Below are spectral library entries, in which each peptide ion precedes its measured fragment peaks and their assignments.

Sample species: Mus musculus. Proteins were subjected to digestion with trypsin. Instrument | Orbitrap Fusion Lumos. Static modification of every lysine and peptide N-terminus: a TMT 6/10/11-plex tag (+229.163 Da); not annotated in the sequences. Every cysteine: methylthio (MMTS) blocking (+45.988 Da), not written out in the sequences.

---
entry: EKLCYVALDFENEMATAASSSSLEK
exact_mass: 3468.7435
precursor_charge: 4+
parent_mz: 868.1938
peaks:
- [770.419, 100, "b(9)++"]
- [741.425, 51]
- [908.474, 46, "b(11)++"]
- [1030.016, 42, "b(13)++"]
- [656.364, 38, "b(7)++"]
- [995.538, 37]
- [505.318, 32, "y(2)+"]
- [376.275, 27, "y(1)+"]
- [687.014, 25]
- [965.495, 24, "b(12)++"]
- [966.527, 24, "y(7)+"]
- [712.905, 23, "b(8)++"]
- [843.953, 23, "b(10)++"]
- [620.845, 21, "b(6)++"]
- [230.170, 19, "intact tag"]
- [1037.566, 19, "y(8)+"]
- [705.434, 19, "y(4)+"]
- [792.466, 18, "y(5)+"]
- [882.955, 17]
- [879.497, 17, "y(6)+"]
- [618.402, 16, "y(3)+"]
- [120.081, 14, "Imm-F"]
- [244.092, 13, "int(EN)"]
- [571.311, 11, "b(5)++"]
- [175.119, 10]
- [620.359, 9]
- [226.082, 8, "int(EN-H2O)"]
- [1021.506, 6, "b(13)-NH3++"]
- [102.055, 6, "Imm-E"]
- [104.053, 5, "Imm-M"]
- [1240.682, 5, "b(6)+"]
- [711.387, 5]
- [286.122, 5]
- [1209.650, 5, "y(10)+"]
- [1108.604, 5, "y(9)+"]
- [1095.536, 5, "b(14)++"]
- [1116.603, 5]
- [769.918, 5]
- [1016.018, 5]
- [1311.717, 5, "b(7)+"]
Assignment confidence: strong, 95%